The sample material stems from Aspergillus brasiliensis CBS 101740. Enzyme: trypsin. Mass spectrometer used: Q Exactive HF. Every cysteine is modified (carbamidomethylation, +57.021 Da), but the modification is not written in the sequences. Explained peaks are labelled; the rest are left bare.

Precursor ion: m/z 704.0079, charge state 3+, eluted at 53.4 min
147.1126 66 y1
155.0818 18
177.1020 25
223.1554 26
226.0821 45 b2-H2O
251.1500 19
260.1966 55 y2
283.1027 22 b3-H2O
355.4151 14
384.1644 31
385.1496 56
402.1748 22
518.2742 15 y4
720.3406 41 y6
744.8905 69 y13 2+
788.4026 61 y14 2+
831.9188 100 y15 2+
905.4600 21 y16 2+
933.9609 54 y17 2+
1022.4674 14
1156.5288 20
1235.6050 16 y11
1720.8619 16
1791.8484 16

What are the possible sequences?
ENGFSSPRPFASISDEELK, probability 0.99

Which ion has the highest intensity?
m/z: 831.9188 | Ion: y15 2+ | Description: the last 15 residues (SSPRPFASISDEELK), charge 2+

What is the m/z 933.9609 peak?
The identity of the m/z 933.9609 peak is y17 2+: the last 17 residues (GFSSPRPFASISDEELK), charge 2+.

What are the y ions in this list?
y1, y2, y4, y6, y11, y13, y14, y15, y16 and y17.